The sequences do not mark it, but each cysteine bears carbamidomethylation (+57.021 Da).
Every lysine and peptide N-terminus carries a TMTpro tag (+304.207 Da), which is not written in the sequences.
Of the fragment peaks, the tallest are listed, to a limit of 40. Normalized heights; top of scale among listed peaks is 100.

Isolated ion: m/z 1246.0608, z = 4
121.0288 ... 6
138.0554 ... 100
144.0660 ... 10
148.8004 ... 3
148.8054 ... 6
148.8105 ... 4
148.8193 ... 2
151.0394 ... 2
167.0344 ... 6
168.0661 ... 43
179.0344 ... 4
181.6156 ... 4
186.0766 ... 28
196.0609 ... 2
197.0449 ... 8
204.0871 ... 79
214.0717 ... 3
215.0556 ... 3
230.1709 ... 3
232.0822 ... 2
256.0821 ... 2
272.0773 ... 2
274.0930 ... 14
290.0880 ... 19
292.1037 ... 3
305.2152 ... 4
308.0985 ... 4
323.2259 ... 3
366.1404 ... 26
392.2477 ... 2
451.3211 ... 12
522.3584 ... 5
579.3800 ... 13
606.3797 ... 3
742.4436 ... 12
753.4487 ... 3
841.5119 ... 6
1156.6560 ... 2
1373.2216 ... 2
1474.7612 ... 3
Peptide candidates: unassigned

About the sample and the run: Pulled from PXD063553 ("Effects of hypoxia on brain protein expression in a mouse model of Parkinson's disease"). The sample was obtained from Mus musculus. The proteins were cleaved with trypsin. Note that fragmentation was by HCD.